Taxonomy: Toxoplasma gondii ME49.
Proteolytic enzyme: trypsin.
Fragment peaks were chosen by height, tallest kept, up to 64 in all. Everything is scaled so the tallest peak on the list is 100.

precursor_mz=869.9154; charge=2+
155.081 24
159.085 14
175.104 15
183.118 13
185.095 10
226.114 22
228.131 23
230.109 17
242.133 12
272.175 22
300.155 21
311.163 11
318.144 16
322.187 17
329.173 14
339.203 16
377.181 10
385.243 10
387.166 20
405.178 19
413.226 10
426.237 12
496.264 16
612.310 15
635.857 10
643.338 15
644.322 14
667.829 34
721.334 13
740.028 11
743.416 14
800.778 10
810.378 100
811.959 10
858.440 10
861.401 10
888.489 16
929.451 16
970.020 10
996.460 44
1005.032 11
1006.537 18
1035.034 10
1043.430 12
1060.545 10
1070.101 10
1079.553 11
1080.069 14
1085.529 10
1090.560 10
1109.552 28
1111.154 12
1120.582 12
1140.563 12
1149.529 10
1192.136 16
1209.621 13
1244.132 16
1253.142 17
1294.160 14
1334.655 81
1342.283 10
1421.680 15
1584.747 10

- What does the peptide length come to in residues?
  A total of 14 residues.

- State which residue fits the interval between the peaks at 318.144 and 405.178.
  The spacing of 87.034 matches serine (S), whose residue mass is 87.032.

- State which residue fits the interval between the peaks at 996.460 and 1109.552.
  The residue mass of leucine or isoleucine (L/I) is 113.084, which matches the gap of 113.092.

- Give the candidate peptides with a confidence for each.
  GPYSPQLWPFDEFR, probability 99%

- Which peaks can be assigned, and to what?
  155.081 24 b_2
159.085 14 n/a
175.104 15 n/a
183.118 13 n/a
185.095 10 n/a
226.114 22 n/a
228.131 23 n/a
230.109 17 n/a
242.133 12 n/a
272.175 22 n/a
300.155 21 n/a
311.163 11 n/a
318.144 16 b_3
322.187 17 y_2
329.173 14 n/a
339.203 16 int PQL
377.181 10 a_4
385.243 10 n/a
387.166 20 b_4-H2O
405.178 19 b_4
413.226 10 n/a
426.237 12 int SPQL
496.264 16 n/a
612.310 15 n/a
635.857 10 n/a
643.338 15 n/a
644.322 14 n/a
667.829 34 y_10²⁺
721.334 13 n/a
740.028 11 n/a
743.416 14 n/a
800.778 10 n/a
810.378 100 y_6
811.959 10 n/a
858.440 10 n/a
861.401 10 prec-NH3²⁺
888.489 16 n/a
929.451 16 b_8
970.020 10 n/a
996.460 44 y_7
1005.032 11 n/a
1006.537 18 n/a
1035.034 10 n/a
1043.430 12 n/a
1060.545 10 n/a
1070.101 10 n/a
1079.553 11 n/a
1080.069 14 n/a
1085.529 10 n/a
1090.560 10 n/a
1109.552 28 y_8
1111.154 12 n/a
1120.582 12 n/a
1140.563 12 n/a
1149.529 10 n/a
1192.136 16 n/a
1209.621 13 n/a
1244.132 16 n/a
1253.142 17 n/a
1294.160 14 n/a
1334.655 81 y_10
1342.283 10 n/a
1421.680 15 y_11
1584.747 10 y_12

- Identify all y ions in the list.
  y2, y6, y7, y8, y10, y11 and y12.

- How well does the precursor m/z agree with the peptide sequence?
  +0.7 ppm, based on a calculated m/z of 869.9148.

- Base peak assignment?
  m/z 810.378: y_6, the last 6 residues (PFDEFR), charge 1+.